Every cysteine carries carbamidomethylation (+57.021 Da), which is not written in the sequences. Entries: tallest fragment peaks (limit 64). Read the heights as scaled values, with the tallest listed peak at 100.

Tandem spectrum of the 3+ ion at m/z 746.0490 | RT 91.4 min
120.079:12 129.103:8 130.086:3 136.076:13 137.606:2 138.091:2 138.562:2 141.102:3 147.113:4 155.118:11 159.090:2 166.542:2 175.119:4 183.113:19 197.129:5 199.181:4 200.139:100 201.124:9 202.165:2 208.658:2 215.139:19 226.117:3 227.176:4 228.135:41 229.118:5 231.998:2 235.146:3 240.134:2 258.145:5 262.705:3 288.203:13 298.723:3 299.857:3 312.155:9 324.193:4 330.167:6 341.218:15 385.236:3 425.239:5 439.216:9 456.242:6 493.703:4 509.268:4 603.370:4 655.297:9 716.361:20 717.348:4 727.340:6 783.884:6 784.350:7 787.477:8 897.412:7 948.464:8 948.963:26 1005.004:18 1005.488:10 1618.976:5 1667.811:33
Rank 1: NLIDITLNEANKIESEYEK (prob. 0.99)
Mods: none; Theoretical neutral mass: 2235.1271 Da; Precursor error: -0.8 ppm; Share of listed intensity explained: 65%
Fragment ions: 129.103 is y1-18 | 130.086 is y1-17 | 136.076 is imm Y | 147.113 is y1 | 197.129 is internal IT-18 | 199.181 is internal LI-28 | 200.139 is a2 | 201.124 is internal ID-28 | 215.139 is internal IT | 227.176 is internal LI | 228.135 is b2 | 229.118 is internal ID | 258.145 is y2-18 | 312.155 is internal DIT-18 | 324.193 is b3-17 | 330.167 is internal DIT | 341.218 is b3 | 439.216 is y3 | 456.242 is b4 | 655.297 is y5 | 727.340 is y12^2 | 783.884 is y13^2 | 784.350 is y6 | 897.412 is y7 | 948.464 is y16^2 | 1005.004 is y17^2 | 1667.811 is y14

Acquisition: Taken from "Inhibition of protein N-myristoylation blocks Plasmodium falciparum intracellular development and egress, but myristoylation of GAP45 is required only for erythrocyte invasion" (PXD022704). The sample was taken from Plasmodium falciparum 3D7. Recorded for this sample: strain: 3D7; material: schizont-stage parasites (saponin-lysed infected erythrocytes); treatment: vehicle (DMSO); time: 11 hours labelling, 34 to 45 hours post-invasion; medium: RPMI 1640 with Albumax II; extract: YnMyr-labelled proteins, neutravidin enriched. The peptides come from proteins digested with trypsin. Instrument = Q Exactive.